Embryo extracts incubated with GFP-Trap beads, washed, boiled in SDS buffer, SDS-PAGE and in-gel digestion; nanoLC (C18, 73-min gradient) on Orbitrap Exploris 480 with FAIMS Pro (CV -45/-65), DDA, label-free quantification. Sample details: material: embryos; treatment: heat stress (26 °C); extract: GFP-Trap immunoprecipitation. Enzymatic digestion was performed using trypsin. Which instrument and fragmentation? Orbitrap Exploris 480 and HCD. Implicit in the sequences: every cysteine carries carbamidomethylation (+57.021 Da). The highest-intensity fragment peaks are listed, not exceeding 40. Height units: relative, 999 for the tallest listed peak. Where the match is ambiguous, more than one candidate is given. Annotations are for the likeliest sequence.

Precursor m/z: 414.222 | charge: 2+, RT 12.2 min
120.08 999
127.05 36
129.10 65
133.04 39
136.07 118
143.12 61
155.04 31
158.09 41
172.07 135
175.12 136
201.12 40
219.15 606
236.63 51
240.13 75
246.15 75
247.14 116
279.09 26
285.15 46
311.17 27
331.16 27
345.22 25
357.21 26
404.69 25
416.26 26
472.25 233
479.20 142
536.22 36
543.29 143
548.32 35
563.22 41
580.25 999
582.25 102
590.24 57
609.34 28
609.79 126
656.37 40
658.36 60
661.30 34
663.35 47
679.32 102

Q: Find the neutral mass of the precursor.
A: 826.429 Da. Working: subtract the proton mass 1.00728 from the m/z, then multiply by 2.

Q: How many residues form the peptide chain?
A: It contains 8 residues.

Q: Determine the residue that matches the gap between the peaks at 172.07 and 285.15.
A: The gap comes to 113.08. The residue that fits is leucine or isoleucine (L/I), residue mass 113.08.

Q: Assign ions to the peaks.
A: 155.04 [b_2-NH3], 158.09 [y_1-NH3], 172.07 [b_2], 175.12 [y_1], 236.63 [y_4++], 246.15 [y_2], 285.15 [b_3], 472.25 [y_4], 543.29 [y_5], 656.37 [y_6]

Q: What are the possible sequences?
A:
  GNIAPEAR	secure

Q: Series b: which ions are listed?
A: b2 and b3.

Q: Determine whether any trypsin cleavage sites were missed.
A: None present.

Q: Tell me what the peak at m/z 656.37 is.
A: m/z 656.37 corresponds to y_6, i.e. the last 6 residues (IAPEAR), charge 1+.

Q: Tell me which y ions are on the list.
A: y1, y2, y4, y5 and y6.